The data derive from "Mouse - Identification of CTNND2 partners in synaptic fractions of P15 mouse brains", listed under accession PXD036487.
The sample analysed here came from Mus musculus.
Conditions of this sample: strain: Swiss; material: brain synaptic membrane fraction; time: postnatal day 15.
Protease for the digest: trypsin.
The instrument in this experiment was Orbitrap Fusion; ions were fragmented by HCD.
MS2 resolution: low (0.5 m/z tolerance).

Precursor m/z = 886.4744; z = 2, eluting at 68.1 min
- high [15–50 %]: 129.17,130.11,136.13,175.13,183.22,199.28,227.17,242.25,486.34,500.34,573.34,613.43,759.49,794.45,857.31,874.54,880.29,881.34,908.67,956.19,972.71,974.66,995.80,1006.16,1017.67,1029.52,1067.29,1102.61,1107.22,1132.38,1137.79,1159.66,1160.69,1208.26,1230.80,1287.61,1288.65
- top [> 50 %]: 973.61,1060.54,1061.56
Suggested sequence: LLEEGAVSVDSVSPTLR - 0.99
Precursor error: -1.2 ppm | Share of listed intensity explained: 55% | Bonds covered: 11 of 16 | Residues the ladder does not order: S11-V12, P14-L16
Assignments: 1060.54 is y_10+ | 1061.56 is y_10+ isotope | 973.61 is y_9+ | 1159.66 is y_11+ | 874.54 is y_8+ | 199.28 is a_2+ | 1287.61 is y_13+ | 227.17 is b_2+ | 573.34 is y_5+ | 486.34 is y_4+ | 1160.69 is y_11+ isotope | 974.66 is y_9+ isotope | 759.49 is y_7+ | 1288.65 is y_13+ isotope | 175.13 is y_1+ | 613.43 is b_6+ | 1230.80 is y_12+